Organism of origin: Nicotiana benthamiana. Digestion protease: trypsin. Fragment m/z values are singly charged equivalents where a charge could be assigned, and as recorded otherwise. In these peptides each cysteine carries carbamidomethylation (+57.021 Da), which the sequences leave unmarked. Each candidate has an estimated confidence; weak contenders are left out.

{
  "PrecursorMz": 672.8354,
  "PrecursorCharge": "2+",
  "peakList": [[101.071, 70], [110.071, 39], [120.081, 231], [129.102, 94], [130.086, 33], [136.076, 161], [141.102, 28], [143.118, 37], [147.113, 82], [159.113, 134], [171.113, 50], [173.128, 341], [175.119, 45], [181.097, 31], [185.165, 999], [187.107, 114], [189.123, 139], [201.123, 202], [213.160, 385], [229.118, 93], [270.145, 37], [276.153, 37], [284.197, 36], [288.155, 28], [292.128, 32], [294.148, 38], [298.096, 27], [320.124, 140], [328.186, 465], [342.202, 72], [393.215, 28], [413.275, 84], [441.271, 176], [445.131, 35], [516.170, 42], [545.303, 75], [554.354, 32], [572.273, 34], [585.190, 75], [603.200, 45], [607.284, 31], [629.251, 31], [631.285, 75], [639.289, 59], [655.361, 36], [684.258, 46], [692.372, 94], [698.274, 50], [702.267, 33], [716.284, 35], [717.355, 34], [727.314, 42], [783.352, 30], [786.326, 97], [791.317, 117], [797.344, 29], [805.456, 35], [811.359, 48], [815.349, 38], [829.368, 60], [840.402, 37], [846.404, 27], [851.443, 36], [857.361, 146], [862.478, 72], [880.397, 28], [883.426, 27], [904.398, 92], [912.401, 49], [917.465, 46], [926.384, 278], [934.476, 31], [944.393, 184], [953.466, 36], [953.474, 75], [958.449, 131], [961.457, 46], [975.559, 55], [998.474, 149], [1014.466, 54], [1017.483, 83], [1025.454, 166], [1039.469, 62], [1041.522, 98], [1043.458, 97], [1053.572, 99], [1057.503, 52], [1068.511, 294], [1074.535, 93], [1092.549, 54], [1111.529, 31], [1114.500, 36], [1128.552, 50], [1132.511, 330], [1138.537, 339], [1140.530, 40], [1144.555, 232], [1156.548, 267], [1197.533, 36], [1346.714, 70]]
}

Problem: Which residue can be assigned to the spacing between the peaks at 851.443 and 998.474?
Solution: The gap comes to 147.031. The residue that fits is methionine (M) with oxidation, residue mass 147.035.

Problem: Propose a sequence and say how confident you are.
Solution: {"VIDLICHM(ox)ASVA": 0.99}

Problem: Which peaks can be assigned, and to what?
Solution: imm(H) at 110.071; y2-H2O at 171.113; a2 at 185.165; y2 at 189.123; b2 at 213.160; y3 at 276.153; b3 at 328.186; internal-IDL at 342.202; a4 at 413.275; b4 at 441.271; internal-CHM(ox) at 445.131; internal-CHM(ox)A at 516.170; b5 at 554.354; y6 at 631.285; y7-CH4SO at 727.314; y7 at 791.317; y8-CH4SO at 840.402; b7 at 851.443; y8 at 904.398; b8-CH4SO at 934.476; b8 at 998.474; y9 at 1017.483; y10-CH4SO at 1068.511; b10-CH4SO at 1092.549; y10-H2O at 1114.500; a10 at 1128.552; y10 at 1132.511; b10-H2O at 1138.537; b10 at 1156.548